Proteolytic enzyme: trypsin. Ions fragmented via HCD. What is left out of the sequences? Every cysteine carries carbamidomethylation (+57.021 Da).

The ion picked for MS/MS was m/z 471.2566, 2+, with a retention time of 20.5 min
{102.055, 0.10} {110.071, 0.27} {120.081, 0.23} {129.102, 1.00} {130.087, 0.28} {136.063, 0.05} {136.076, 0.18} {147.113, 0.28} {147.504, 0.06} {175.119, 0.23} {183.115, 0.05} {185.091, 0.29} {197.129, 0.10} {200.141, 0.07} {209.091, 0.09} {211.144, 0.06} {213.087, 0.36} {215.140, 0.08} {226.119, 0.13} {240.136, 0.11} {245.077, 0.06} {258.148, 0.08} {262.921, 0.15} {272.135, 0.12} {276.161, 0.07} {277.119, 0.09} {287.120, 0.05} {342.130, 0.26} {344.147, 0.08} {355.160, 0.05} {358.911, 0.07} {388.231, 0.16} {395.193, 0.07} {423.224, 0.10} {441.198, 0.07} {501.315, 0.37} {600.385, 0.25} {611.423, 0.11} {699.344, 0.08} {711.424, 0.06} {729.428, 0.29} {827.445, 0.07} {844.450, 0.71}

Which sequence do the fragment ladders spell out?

The uncharged mass of the precursor at m/z 471.2566 (2+) is 940.499 Da.

With water plus a proton (19.018) as the starting point, the y ladder from the C-terminus reads:
y1 175.119: +156.101 = R
y3 388.231: +213.112 = a gap that fits G + R, or N + V (order open)
y4 501.315: +113.084 = L/I
y5 600.385: +99.070 = V
y6 729.428: +129.043 = E
y7 844.450: +115.022 = D
MH+ minus the last y ion: 97.06 = P

Reading from the N-terminal end, the b series starts at a proton (1.007):
b2 213.087: +212.080 = a gap that fits D + P (order open)
b3 342.130: +129.043 = E
b4 441.198: +99.068 = V

Together the steps give PDEVL[213.112 Da]R, with each open stretch written as its mass. I and L are not distinguished.

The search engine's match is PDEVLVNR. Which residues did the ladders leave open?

VN accounts for the 213.112 gap (calc. 213.111).
The whole peptide comes to 940.498 Da, against 940.499 measured.

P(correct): 0.99
Ions assigned: immonium E 102.06; y1 175.12; a2 185.09; b2 213.09; int DE 245.08; y2-17 272.14; b3 342.13; int DEV 344.15; y3 388.23; b4 441.20; y4 501.32; y5 600.39; y6 729.43; y7 844.45